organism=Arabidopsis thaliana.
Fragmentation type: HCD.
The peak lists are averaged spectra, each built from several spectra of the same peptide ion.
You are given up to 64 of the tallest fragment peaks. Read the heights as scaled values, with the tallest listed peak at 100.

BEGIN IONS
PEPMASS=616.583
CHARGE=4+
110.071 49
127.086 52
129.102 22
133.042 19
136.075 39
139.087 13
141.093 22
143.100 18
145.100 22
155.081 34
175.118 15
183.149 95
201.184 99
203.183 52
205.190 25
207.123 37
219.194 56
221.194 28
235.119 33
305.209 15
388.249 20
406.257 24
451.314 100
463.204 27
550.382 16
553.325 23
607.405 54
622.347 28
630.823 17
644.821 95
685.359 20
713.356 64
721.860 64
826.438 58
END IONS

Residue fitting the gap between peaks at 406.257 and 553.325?
The spacing of 147.068 matches phenylalanine (F), whose residue mass is 147.068.

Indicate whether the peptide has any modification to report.
Yes. What should be reported: an iTRAQ 8-plex tag on the N-terminus, carbamidomethylation on C3, oxidation on M13 and an iTRAQ 8-plex tag on K19.

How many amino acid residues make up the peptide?
The peptide is 19 residues long.

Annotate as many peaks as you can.
451.314 -> y(1) | 550.382 -> y(2) | 607.405 -> y(3) | 406.257 -> b(1) | 553.325 -> b(2) | 713.356 -> b(3) | 826.438 -> b(4) | 644.821 -> b(10)^2+ | 721.860 -> b(12)^2+ | 685.359 -> a(3) | 127.086 -> internal GP-CO | 155.081 -> internal GP | 207.123 -> internal PH-CO | 235.119 -> internal PH | 463.204 -> internal PHGGGG | 110.071 -> imm(H) | 133.042 -> imm(C(cam)) | 305.209 -> cleaved tag

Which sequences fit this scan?
[+304.2054]-TFC[+57.0215]IPHGGGGPGM[+15.9949]GPIGVK[+304.2054]
Match confidence: 99%

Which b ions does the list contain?
b1, b2, b3, b4, b10 and b12.

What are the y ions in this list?
y1, y2 and y3.

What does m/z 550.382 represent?
For m/z 550.382, the assignment is y(2): the last 2 residues (VK), charge 1+.

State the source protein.
Glycine dehydrogenase (decarboxylating) 1, mitochondrial (GLDP1, Q94B78), residues 775 to 793 (other genes whose proteins hold it: 1).